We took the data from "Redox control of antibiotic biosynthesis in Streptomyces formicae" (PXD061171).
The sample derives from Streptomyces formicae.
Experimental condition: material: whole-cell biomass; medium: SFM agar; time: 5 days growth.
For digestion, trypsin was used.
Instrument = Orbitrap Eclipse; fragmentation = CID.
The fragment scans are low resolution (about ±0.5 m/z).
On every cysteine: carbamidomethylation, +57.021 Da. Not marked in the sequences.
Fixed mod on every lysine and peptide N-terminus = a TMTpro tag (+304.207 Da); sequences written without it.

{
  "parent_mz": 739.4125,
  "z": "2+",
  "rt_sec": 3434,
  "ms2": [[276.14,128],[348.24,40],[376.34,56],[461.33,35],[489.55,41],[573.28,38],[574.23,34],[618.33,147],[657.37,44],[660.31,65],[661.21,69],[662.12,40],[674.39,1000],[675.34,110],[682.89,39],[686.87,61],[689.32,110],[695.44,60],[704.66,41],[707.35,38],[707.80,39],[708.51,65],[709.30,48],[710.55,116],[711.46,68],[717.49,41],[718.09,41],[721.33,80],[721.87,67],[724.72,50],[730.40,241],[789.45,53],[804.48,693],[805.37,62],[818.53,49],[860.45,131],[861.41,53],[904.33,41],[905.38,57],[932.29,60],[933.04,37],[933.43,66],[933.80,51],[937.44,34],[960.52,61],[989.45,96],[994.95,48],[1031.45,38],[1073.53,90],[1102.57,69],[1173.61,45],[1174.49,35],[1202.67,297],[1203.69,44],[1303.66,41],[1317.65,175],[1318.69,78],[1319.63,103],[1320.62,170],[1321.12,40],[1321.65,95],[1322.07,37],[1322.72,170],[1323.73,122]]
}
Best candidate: ALEADGVIETR
Confidence in the match: 99%
Modified residues: only the fixed ones
Theoretical neutral mass: 1476.8109 Da
Precursor error: -0.3 ppm
Share of listed intensity explained: 57%
Protein match: Transcriptional regulator, GntR family (KY5_1603c, A0A291Q4H2)
Residues: 61-71
Precursor neutral mass: 1476.810 Da
Identified fragments:
y2+	276.14
a1+	348.24
b1+	376.34
a2+	461.33
b3+	618.33
y6-NH3+	657.37
y6+	674.39
y6+ iso1	675.34
b4+	689.32
prec-H2O++	730.40
y7+	789.45
b5+	804.48
b5+ iso1	805.37
y8+	860.45
b6+	861.41
b7+	960.52
y9+	989.45
b8+	1073.53
y10+	1102.57
b9+	1202.67
b9+ iso1	1203.69
b10+	1303.66